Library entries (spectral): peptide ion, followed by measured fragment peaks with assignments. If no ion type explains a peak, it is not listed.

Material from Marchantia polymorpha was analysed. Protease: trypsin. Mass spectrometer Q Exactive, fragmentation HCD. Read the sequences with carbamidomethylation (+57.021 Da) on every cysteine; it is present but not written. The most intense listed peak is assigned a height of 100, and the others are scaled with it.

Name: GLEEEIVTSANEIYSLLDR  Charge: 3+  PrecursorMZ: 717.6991
	102.056; 14 = Imm-E
	136.076; 30 = Imm-Y
	143.118; 31 = a2+
	171.113; 29 = b2+
	173.129; 7 = internal-VT-CO
	175.120; 26 = y1+
	201.124; 8 = internal-VT
	229.118; 7 = internal-LD
	241.083; 7 = internal-EE-H2O
	243.135; 7 = internal-LE
	244.094; 13 = internal-NE
	259.092; 14 = internal-EE
	273.120; 6 = y2-NH3+
	290.147; 11 = y2+
	300.156; 11 = b3+
	372.179; 6 = internal-LEE
	388.134; 9 = internal-EEE
	403.231; 19 = y3+
	411.189; 6 = b4-H2O+
	429.200; 8 = b4+
	516.318; 15 = y4+
	540.232; 4 = b5-H2O+
	558.243; 11 = b5+
	603.349; 42 = y5+
	671.325; 11 = b6+
	766.411; 100 = y6+
	770.396; 9 = b7+
	879.497; 26 = y7+
	1008.536; 8 = y8+
	1122.577; 7 = y9+
P(correct): 99%